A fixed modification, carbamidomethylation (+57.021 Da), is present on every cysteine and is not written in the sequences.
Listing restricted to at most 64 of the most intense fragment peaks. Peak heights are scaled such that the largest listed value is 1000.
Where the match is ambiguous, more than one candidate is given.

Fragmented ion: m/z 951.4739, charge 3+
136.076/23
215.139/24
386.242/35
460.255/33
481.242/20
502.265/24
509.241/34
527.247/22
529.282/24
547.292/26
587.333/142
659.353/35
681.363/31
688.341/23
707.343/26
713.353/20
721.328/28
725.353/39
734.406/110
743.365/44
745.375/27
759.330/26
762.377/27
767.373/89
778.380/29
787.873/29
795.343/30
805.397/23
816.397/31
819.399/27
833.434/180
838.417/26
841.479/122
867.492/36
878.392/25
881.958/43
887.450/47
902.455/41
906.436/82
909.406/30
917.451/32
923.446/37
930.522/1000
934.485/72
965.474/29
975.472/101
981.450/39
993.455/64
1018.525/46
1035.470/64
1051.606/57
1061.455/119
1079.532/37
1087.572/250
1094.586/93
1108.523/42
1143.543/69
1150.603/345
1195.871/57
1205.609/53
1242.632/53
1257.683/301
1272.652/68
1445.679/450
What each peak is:
  136.076 imm Y
  460.255 int. PPPPA
  547.292 y9++
  587.333 y5
  659.353 int. PVFPAF
  734.406 y6
  795.343 b8
  833.434 y15++
  881.958 y16++
  930.522 y8
  993.455 b10
  1150.603 y10
Assignment: SYPGTTSTPTPPPPASYGYPVFPAFPR
Confidence: 0.90
Other possibilities: none
Formula: C136H190N30O38 | Theoretical neutral mass: 2851.3857 Da | Mass error: +5.0 ppm | Matched intensity: 39% | Cleavages seen: 9 of 26 | From protein: Dense granule protein 4 (GRA4, Q27002) | Protein's organism: Toxoplasma gondii | Neutral mass: 2851.400 Da | Residues the ladder does not order: S1-T8, P9-T10, P13-Y17, P20-V21, P23-R27

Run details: The study's record names Homo sapiens and Toxoplasma gondii RH. The sample: strain: RH AP2XII-1 mAID / AP2XI-2 mAID; material: infected human foreskin fibroblast cells; genotype: AP2XII-1 and AP2XI-2 conditional double knockdown (auxin-inducible degron); treatment: indole-3-acetic acid (AP2 depletion); time: 48 h; medium: DMEM with 10% fetal bovine serum. Digestion protease: trypsin. The experiment used Q Exactive HF as its mass spectrometer.